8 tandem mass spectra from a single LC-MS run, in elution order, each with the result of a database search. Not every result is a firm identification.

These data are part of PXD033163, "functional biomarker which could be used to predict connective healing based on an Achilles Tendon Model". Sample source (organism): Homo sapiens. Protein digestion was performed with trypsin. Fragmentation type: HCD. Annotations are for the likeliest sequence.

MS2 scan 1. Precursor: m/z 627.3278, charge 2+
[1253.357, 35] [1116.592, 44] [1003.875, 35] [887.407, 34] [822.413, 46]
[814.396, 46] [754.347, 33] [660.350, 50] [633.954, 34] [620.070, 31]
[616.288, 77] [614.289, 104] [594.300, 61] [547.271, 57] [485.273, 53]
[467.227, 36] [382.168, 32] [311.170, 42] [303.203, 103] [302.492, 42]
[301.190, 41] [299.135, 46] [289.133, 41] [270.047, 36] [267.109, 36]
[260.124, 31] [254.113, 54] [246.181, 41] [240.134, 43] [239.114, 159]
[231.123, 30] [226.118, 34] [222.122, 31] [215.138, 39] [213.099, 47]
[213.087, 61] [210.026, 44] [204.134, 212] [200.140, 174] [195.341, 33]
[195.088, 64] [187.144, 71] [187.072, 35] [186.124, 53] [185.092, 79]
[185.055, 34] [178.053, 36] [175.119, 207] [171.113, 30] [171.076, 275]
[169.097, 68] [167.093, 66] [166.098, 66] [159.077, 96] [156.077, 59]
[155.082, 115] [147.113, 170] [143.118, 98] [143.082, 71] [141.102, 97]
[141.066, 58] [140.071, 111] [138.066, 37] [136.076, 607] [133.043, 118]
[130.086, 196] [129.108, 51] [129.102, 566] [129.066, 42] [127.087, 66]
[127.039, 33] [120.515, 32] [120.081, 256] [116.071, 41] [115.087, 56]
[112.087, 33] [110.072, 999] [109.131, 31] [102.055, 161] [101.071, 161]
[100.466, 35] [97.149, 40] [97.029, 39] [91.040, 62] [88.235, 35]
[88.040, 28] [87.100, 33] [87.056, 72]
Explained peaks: 147.11 y1 +K | 246.18 y2 +V | 547.27 y4 +DE(+57.02) | 660.35 y5 +I | 1116.59 y9 | 239.11 b2 +HT | 594.30 b5 +LNQ | 822.41 b7 +ID | 129.10 y1-H2O | 130.09 y1-NH3 | 87.06 imm. N | 88.04 imm. D | 101.07 imm. Q | 110.07 imm. H
Putative IDs:
#1 HTLNQIDE(+57.02)VK (70%)

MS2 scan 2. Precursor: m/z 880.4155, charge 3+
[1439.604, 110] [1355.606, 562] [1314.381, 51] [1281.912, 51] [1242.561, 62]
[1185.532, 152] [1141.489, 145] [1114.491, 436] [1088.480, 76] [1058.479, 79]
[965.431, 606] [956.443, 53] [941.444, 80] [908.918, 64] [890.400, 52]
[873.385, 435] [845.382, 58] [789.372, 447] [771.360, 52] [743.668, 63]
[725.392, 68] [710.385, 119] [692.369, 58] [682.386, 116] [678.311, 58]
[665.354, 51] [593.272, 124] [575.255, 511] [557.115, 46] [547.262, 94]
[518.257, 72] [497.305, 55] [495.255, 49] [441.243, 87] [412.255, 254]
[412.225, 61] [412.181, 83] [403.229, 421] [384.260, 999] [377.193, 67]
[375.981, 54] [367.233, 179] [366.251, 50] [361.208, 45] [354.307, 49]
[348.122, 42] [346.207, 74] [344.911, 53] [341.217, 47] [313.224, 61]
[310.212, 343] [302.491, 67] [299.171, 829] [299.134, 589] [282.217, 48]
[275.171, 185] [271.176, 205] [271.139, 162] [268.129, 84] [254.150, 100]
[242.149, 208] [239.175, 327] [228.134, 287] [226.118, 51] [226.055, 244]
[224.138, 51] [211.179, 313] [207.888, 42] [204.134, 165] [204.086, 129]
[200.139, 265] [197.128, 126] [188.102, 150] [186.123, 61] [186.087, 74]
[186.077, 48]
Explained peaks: 204.13 y2 +GK | 275.17 y3 +A | 346.21 y4 +A | 403.23 y5 +G | 518.26 y6 +D | 789.37 y9 +P(+15.99)GT | 1088.48 y12 +P(+15.99)GE | 1185.53 y13 +P | 593.27 y13 2+ | 1242.56 y14 +G | 1355.61 y15 +P(+15.99) | 678.31 y15 2+ | 908.92 y20 2+ | 965.43 y21 2+ +P(+15.99) | 1114.49 y24 2+ +P(+15.99)GQ | 242.15 b3 +GLA | 299.17 b4 +G | 412.26 b5 +L | 710.39 b8 +P(+15.99)GQ | 186.12 y2-H2O | 771.36 y9-H2O | 224.14 b3-H2O | 692.37 b8-H2O | 271.18 a4 | 384.26 a5 | 682.39 a8 | 268.13 int(P(+15.99)GP) | 299.13 int(P(+15.99)GQ) | 412.18 int(P(+15.99)GQP(+15.99)) | 575.26 int(P(+15.99)GPP(+15.99)GH)
Putative IDs:
#1 GLAGLP(+15.99)GQP(+15.99)GPP(+15.99)GHP(+15.99)GPP(+15.99)GEP(+15.99)GTDGAAGK (65%)

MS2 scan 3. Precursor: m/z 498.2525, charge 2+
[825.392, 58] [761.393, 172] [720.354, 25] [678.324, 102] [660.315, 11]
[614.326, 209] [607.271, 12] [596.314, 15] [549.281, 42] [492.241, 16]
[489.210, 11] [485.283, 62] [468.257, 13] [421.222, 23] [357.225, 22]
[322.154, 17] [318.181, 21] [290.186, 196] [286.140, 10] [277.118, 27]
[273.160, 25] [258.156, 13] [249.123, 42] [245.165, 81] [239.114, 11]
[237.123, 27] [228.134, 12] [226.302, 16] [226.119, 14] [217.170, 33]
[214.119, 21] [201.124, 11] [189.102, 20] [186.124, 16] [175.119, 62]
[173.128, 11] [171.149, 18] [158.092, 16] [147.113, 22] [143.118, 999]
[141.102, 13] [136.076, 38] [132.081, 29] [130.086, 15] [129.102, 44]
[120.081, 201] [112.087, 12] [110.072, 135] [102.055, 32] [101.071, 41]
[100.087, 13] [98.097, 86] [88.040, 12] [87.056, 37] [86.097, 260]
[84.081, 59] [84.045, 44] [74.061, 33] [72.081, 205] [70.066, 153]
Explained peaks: 175.12 y1 +R | 322.15 y2 +M(+15.99) | 421.22 y3 +V | 549.28 y4 +Q | 678.32 y5 +E | 825.39 y6 +F | 318.18 b2 +(+57.02)-LF | 158.09 y1-NH3 | 258.16 y2-CH4SO | 357.23 y3-CH4SO | 485.28 y4-CH4SO | 614.33 y5-CH4SO | 660.32 y5-H2O | 761.39 y6-CH4SO | 143.12 a1 | 290.19 a2 | 228.13 int(QV) | 249.12 int(FE-CO) | 277.12 int(FE) | 72.08 imm. V | 84.05 imm. E-H2O | 86.10 imm. L/I | 101.07 imm. Q | 102.06 imm. E | 112.09 imm. R-NH3 | 120.08 imm. F
Putative IDs:
#1 (+57.02)-LFEQVM(+15.99)R (75%)

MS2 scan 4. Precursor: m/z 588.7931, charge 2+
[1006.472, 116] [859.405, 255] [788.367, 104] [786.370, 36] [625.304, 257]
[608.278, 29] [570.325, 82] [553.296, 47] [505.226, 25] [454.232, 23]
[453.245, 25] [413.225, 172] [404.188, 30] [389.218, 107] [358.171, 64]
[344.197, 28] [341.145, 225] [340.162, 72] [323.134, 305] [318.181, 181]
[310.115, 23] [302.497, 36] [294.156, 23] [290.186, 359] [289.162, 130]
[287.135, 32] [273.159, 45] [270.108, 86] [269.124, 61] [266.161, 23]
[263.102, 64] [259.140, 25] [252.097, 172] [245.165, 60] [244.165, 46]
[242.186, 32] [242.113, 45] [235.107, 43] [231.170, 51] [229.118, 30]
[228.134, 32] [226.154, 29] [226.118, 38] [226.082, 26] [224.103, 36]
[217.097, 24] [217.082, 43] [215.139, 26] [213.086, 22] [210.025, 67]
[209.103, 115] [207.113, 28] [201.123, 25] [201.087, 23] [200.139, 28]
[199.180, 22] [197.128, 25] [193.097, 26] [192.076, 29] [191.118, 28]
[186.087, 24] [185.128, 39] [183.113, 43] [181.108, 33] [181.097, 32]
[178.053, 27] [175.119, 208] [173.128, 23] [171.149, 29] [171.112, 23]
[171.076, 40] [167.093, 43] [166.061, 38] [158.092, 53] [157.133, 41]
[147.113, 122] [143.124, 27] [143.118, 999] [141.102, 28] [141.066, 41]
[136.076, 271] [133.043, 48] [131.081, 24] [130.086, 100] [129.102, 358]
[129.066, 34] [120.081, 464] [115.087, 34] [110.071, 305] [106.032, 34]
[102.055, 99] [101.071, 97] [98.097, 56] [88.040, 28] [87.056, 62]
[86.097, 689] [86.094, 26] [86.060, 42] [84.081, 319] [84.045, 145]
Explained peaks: 175.12 y1 +R | 413.23 y3 +TH | 625.30 y5 +PD | 788.37 y6 +Y | 859.41 y7 +A | 1006.47 y8 +F | 171.11 b1 +(+57.02)-L | 318.18 b2 +F | 389.22 b3 +A | 158.09 y1-NH3 | 608.28 y5-NH3 | 143.12 a1 | 290.19 a2 | 207.11 int(AY-CO) | 213.09 int(PD) | 217.08 int(DT) | 235.11 int(AY) | 86.10 imm. L/I | 88.04 imm. D | 110.07 imm. H | 120.08 imm. F | 136.08 imm. Y
Putative IDs:
#1 (+57.02)-LFAYPDTHR (85%)
PTMs: carbamidomethylation on the N-terminus | Bonds covered: 6 of 8

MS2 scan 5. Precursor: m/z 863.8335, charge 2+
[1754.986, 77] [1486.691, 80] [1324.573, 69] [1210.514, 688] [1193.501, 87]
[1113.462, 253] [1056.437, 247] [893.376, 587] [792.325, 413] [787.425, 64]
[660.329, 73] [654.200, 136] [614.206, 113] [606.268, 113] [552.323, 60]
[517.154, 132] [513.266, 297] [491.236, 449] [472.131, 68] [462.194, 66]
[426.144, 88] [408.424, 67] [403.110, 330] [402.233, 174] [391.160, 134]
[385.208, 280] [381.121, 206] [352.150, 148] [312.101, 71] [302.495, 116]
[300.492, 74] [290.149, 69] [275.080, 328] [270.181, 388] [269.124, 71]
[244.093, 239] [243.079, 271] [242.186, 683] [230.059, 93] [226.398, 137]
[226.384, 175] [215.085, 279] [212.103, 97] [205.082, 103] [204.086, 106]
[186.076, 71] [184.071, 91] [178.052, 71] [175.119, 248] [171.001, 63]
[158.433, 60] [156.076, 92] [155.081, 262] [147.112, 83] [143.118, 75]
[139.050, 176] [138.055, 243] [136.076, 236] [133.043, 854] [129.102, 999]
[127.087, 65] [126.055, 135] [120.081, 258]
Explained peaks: 175.12 y1 +R | 491.24 y4 +C(+57.02)GV | 606.27 y5 +D | 792.33 y7 +GE | 893.38 y8 +T | 1056.44 y9 +Y | 1113.46 y10 +G | 1210.51 y11 +P | 243.08 b2 +C(+39.99)V | 403.11 b3 +C(+57.02) | 517.15 b4 +N | 614.21 b5 +P | 654.20 b6-NH3 | 215.09 a2 | 269.12 int(NPG) | 133.04 imm. C(cam) | 136.08 imm. Y
Putative IDs:
#1 C(+39.99)VC(+57.02)NPGYTGEDC(+57.02)GVR (75%)

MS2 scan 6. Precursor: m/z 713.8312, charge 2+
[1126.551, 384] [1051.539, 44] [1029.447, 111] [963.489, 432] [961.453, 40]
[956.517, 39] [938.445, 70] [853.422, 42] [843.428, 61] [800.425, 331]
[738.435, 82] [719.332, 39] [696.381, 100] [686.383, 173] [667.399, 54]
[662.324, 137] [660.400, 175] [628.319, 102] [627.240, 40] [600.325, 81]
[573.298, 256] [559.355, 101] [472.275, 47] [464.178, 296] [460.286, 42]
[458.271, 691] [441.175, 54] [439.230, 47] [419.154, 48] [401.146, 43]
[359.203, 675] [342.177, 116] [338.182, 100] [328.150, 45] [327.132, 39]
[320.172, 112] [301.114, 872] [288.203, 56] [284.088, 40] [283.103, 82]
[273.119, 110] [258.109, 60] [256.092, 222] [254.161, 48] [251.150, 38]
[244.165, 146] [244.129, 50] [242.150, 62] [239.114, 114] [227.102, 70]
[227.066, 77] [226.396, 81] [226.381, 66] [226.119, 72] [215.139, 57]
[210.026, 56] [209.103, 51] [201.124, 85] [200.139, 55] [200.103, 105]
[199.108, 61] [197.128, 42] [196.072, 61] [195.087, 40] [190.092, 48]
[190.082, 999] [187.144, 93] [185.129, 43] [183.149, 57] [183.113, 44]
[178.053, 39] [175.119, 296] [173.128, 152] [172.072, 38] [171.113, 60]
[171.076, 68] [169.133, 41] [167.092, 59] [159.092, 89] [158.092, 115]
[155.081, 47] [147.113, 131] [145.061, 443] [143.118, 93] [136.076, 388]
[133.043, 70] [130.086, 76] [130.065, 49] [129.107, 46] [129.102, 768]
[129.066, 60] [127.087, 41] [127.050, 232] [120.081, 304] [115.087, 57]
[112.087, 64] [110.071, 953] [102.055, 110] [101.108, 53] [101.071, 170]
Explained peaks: 175.12 y1 +R | 359.20 y3 +PS | 458.27 y4 +V | 573.30 y5 +D | 686.38 y6 +I | 800.43 y7 +N | 963.49 y8 +Y | 1126.55 y9 +Y | 301.11 b2 +(+57.02)-DQ | 464.18 b3 +Y | 627.24 b4 +Y | 158.09 y1-NH3 | 342.18 y3-NH3 | 283.10 b2-H2O | 284.09 b2-NH3 | 145.06 a1 | 273.12 a2 | 441.18 int(YYN) | 101.07 imm. Q | 112.09 imm. R-NH3 | 136.08 imm. Y
Putative IDs:
#1 (+57.02)-DQYYNIDVPSR (65%)
#2 D(+57.02)QYYNIDVPSR (5%)
The site of the modification is ambiguous.

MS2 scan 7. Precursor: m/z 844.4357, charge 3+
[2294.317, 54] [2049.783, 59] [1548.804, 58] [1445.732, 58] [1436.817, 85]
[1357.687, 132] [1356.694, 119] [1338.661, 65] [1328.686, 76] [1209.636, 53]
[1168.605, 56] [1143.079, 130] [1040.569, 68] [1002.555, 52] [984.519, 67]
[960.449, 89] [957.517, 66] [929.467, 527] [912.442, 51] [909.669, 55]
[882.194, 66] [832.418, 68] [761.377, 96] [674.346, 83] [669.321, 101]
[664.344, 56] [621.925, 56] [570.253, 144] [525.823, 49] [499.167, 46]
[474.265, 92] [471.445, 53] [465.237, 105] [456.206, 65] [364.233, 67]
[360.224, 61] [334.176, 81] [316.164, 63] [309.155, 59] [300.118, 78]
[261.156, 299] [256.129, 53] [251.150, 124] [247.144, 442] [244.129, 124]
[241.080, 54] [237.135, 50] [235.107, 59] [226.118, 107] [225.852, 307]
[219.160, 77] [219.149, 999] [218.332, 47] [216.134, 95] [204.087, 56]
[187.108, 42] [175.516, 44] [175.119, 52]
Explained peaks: 261.16 y2 +NK | 360.22 y3 +V | 474.27 y4 +N | 674.35 y6 +AE | 761.38 y7 +S | 832.42 y8 +A | 929.47 y9 +P | 465.24 y9 2+ | 984.52 y18 2+ | 1143.08 y21 2+ +STE | 247.14 b2 +VF | 334.18 b3 +S | 244.13 y2-NH3 | 912.44 y9-NH3 | 316.16 b3-H2O | 219.15 a2 | 235.11 int(FS) | 256.13 int(PAS) | 456.21 int(PASAE) | 570.25 int(PASAEN)
Putative IDs:
#1 VFSTEATQWRPSLVPASAENVNK (90%)
PTMs: none | Bonds covered: 10 of 22 | From protein: Inter-alpha-trypsin inhibitor heavy chain H4 (ITIH4, Q14624) | Position in protein: 314-336 | Species: Homo sapiens | Specificity: one end was not made by the enzyme

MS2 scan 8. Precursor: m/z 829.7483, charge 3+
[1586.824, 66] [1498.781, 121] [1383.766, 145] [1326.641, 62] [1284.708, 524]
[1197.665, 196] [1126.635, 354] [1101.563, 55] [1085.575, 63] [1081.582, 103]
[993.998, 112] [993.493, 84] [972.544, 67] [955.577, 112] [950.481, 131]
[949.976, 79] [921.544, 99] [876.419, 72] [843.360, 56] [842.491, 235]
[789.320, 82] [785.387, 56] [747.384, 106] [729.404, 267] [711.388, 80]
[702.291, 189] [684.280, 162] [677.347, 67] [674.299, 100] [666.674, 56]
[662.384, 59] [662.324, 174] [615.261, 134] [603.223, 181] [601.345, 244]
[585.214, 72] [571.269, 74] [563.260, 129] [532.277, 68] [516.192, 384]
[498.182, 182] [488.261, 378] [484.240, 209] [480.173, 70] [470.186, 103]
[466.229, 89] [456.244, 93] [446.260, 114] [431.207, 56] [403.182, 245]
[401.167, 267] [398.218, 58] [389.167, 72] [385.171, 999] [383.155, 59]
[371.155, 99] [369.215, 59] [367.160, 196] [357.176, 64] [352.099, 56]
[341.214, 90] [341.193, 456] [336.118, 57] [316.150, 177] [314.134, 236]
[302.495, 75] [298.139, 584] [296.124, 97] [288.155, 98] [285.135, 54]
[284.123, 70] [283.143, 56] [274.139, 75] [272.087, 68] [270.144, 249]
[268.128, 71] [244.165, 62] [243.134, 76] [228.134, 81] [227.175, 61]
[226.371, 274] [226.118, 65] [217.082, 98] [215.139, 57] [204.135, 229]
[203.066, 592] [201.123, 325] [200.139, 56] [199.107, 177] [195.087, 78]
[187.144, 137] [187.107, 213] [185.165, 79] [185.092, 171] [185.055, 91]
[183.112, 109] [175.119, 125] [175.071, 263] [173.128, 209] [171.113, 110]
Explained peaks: 204.14 y2 +GK | 341.19 y3 +H | 488.26 y4 +F | 601.35 y5 +L | 729.40 y6 +Q | 842.49 y7 +L | 955.58 y8 +I | 1126.64 y10 +GN | 1197.67 y11 +A | 1284.71 y12 +S | 1383.77 y13 +V | 1498.78 y14 +D | 949.98 y18 2+ | 993.49 y19 2+ +S | 203.07 b2 +DS | 316.15 b3 +L | 403.18 b4 +S | 187.11 y2-NH3 | 185.06 b2-H2O | 298.14 b3-H2O | 385.17 b4-H2O | 484.24 b5-H2O | 571.27 b6-H2O | 175.07 a2 | 288.16 a3 | 171.11 int(PT-CO) | 173.13 int(SL-CO) | 183.11 int(SL-H2O) | 185.09 int(SP) | 195.09 int(HG) | 199.11 int(PT) | 200.14 int(NI-CO) | 201.12 int(SL) | 217.08 int(TD) | 227.18 int(IL) | 228.13 int(NI) | 274.14 int(SVS) | 285.14 int(FH) | 296.12 int(PTD-H2O) | 314.13 int(PTD) | 389.17 int(SDVS) | 398.22 int(LFH) | 401.17 int(SPTD) | 516.19 int(PTDSD) | 615.26 int(PTDSDV) | 950.48 y18 2+ isotope | 994.00 y19 2+ isotope
Putative IDs:
#1 DSLSVSPTDSDVSAGNILQLFHGK (99%)
PTMs: none | Bonds covered: 17 of 23 | From protein: Heparin cofactor 2 (SERPIND1, P05546) | Position in protein: 97-120 | Species: Homo sapiens | Specificity: one end was not made by the enzyme